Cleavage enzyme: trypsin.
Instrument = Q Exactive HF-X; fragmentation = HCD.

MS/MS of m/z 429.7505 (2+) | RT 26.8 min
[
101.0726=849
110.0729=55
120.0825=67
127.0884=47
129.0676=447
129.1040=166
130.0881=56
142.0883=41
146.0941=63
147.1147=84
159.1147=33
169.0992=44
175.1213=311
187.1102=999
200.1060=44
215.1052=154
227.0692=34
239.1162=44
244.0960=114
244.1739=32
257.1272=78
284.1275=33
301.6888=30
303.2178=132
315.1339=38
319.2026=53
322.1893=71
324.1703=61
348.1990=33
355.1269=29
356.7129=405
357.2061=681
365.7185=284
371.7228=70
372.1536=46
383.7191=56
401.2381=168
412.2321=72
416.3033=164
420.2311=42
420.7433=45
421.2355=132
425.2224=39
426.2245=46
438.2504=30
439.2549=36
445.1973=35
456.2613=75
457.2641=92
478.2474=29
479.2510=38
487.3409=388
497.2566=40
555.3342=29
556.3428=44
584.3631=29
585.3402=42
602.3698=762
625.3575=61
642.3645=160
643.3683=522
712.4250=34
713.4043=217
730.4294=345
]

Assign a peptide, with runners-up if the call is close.
* QQDARLK, probability 95%

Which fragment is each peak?
a1+ = 101.07, y1-H2O+ = 129.10, y1-NH3+ = 130.09, y1+ = 147.11, b2-H2O+ = 239.12, int(QD) = 244.10, y4++ = 244.17, b2+ = 257.13, y5++ = 301.69, int(QDA) = 315.13, b3-NH3+ = 355.13, y6-H2O++ = 356.71, y6-NH3++ = 357.21, y6++ = 365.72, b3+ = 372.15, y3+ = 416.30, parent-H2O++ = 420.74, parent-NH3++ = 421.24, int(DARL) = 456.26, y4+ = 487.34, y5-H2O+ = 584.36, y5-NH3+ = 585.34, y5+ = 602.37, y6-H2O+ = 712.43, y6-NH3+ = 713.40, y6+ = 730.43

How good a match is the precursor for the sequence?
By calculation the m/z is 429.7432, which means an error of +16.9 ppm.

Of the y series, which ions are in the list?
y1, y3, y4, y5 and y6.

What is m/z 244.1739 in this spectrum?
The ion observed at m/z 244.1739 is y4++. It represents the last 4 residues (ARLK), charge 2+.